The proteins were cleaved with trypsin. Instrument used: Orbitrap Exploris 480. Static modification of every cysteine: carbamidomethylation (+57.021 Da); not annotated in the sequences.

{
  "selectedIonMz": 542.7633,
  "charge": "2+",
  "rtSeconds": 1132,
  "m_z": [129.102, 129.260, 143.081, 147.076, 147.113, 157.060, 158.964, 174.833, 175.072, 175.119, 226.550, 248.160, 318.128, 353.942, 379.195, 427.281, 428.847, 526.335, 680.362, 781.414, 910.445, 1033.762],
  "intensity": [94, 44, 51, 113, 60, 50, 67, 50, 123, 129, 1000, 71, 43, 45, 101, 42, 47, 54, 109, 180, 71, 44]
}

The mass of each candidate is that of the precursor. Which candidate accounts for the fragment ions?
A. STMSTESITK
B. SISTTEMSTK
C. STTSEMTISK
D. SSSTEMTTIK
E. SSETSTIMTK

E
b and y ions matched: 2 for A, 2 for B, 1 for C, 3 for D and 7 for E.

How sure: secure, 99%
Assigned peaks:
129.102	y1-18
147.076	a2
147.113	y1
157.060	b2-18
175.072	b2
248.160	y2
318.128	int SET
379.195	y3
680.362	y6
781.414	y7
910.445	y8